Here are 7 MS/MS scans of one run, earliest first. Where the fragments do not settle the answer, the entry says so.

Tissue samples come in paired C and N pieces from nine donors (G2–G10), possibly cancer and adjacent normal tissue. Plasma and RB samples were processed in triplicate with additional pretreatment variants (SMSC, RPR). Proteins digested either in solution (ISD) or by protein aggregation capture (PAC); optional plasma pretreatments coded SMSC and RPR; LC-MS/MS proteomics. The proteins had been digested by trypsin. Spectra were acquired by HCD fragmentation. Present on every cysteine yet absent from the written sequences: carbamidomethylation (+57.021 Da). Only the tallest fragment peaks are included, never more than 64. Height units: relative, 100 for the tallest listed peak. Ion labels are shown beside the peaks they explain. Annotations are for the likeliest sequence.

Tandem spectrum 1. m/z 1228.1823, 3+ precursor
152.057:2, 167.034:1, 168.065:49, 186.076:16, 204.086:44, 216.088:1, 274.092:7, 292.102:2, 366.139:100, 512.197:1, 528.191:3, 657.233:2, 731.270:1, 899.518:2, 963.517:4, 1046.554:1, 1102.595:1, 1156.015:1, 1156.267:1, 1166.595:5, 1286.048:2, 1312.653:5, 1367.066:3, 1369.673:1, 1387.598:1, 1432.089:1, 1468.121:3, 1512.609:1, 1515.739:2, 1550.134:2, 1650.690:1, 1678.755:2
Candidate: unknown

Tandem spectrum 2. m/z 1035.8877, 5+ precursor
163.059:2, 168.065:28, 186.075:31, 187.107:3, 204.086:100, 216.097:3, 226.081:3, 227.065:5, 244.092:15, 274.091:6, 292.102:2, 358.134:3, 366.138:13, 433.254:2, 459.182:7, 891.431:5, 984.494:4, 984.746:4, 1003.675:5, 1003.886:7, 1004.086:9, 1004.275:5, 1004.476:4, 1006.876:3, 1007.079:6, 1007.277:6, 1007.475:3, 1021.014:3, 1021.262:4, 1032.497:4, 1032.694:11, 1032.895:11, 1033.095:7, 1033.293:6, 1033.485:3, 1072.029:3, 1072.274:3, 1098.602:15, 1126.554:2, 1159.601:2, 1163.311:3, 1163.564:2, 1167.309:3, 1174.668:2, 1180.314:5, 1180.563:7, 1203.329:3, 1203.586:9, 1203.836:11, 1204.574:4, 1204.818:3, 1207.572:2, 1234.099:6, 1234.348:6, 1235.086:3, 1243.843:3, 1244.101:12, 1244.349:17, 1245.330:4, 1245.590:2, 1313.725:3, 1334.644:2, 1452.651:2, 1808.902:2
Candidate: no reliable match

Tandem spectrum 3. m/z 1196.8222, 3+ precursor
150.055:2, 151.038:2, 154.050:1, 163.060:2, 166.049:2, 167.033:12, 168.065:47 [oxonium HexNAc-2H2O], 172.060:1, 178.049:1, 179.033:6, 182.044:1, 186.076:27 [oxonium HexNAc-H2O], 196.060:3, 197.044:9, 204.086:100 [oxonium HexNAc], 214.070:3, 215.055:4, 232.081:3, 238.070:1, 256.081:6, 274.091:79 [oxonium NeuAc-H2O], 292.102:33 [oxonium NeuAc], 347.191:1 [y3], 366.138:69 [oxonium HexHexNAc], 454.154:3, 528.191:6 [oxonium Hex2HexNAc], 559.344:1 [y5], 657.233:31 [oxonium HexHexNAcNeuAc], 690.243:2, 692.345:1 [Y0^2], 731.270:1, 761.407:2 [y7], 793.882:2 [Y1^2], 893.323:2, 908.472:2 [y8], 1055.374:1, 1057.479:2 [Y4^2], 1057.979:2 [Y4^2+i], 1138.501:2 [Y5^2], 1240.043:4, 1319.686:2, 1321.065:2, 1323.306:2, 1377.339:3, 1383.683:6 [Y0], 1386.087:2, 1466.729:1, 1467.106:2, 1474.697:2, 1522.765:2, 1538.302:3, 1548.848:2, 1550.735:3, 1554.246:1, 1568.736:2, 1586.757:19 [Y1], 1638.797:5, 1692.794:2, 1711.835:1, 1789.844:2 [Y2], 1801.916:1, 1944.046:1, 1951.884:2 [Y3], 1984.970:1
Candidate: N[+2204.7724]M[+15.9949]TLFSDLVAEK, probable, 90%

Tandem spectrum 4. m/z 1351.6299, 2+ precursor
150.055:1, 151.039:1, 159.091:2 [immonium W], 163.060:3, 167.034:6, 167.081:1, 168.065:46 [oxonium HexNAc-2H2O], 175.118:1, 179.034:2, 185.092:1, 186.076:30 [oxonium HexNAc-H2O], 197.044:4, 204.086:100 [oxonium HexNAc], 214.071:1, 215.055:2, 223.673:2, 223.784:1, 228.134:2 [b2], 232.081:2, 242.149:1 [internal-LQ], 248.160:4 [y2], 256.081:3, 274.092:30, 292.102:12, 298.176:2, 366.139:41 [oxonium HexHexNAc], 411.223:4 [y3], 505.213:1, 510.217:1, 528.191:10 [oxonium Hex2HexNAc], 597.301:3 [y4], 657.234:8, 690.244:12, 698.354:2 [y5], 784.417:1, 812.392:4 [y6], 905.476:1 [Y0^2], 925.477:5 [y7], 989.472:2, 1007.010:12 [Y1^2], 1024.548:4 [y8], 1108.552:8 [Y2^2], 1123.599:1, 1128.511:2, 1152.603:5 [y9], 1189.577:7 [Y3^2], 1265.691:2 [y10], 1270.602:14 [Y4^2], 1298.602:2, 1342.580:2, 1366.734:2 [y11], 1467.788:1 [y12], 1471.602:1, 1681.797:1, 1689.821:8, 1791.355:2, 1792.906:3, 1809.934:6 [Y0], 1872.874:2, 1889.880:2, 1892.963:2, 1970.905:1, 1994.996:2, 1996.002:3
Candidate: LNDTTLQVLNTWYTK with an N-glycan of about 892 Da, composition not settled, probable, 90%

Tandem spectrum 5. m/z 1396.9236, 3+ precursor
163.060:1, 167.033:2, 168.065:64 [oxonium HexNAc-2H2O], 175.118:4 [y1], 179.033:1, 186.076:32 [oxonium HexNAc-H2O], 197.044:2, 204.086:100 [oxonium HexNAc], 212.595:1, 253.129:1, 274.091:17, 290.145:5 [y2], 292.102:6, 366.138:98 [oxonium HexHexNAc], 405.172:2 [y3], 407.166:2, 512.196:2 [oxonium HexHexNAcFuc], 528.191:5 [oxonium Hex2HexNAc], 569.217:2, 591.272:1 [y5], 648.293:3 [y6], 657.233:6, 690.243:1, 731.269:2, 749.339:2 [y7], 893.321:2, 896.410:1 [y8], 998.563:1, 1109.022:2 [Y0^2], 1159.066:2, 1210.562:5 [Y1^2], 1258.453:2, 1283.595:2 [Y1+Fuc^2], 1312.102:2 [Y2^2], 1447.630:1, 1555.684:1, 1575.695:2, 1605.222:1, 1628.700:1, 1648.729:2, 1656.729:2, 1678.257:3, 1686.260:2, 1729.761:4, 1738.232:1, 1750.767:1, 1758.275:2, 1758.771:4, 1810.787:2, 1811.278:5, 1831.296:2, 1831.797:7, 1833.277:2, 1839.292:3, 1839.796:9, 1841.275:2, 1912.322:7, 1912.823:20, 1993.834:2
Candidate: SLGSGGSVSQLFSNFTGSVDDR, glycosylated (about 1972 Da of glycan, composition uncertain), probable, 90%

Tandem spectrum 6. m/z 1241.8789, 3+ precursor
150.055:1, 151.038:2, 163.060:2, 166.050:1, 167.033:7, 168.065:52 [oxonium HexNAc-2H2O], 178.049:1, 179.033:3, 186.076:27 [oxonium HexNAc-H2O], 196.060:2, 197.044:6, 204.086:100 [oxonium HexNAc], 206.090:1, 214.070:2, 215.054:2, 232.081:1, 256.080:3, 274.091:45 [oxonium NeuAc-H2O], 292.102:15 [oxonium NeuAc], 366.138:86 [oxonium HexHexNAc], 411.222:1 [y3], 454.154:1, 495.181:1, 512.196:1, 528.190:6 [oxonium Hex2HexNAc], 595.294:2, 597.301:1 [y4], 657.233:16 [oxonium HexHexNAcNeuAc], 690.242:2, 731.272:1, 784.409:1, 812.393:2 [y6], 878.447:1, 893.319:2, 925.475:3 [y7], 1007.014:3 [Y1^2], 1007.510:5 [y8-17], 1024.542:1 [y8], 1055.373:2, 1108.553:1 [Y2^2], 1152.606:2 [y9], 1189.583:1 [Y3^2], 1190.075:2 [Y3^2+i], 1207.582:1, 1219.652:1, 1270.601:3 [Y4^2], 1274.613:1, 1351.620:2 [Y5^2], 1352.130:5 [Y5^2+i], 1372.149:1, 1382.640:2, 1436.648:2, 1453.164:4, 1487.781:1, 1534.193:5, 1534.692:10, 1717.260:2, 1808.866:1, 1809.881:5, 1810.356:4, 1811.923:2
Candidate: LNDTTLQVLNTWYTK with an N-glycan of about 1914 Da, composition not settled, probable, 90%

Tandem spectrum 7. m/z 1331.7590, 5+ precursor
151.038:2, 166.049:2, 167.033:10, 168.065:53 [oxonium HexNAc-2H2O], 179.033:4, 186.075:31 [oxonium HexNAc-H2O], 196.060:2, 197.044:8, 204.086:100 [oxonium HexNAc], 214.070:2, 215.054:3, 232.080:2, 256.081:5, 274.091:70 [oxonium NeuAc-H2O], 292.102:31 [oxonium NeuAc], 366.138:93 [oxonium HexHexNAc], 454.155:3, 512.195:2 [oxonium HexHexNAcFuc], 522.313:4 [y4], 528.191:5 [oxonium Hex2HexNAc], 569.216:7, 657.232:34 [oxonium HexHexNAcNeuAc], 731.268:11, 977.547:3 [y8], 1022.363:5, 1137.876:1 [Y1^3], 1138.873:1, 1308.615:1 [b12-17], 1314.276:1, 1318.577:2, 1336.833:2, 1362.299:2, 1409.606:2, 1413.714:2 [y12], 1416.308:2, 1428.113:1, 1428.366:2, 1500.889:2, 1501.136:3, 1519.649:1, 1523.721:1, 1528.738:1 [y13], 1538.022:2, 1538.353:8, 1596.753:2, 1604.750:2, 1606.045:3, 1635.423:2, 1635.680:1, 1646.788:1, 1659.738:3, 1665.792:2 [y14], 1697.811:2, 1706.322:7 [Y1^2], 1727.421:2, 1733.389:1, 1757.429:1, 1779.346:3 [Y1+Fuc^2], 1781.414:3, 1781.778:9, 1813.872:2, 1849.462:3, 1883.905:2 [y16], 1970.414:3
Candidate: INGTQICPNDLVAFHDFSSDLENVPHLR, glycosylated (about 3446 Da of glycan, composition uncertain), probable, 90%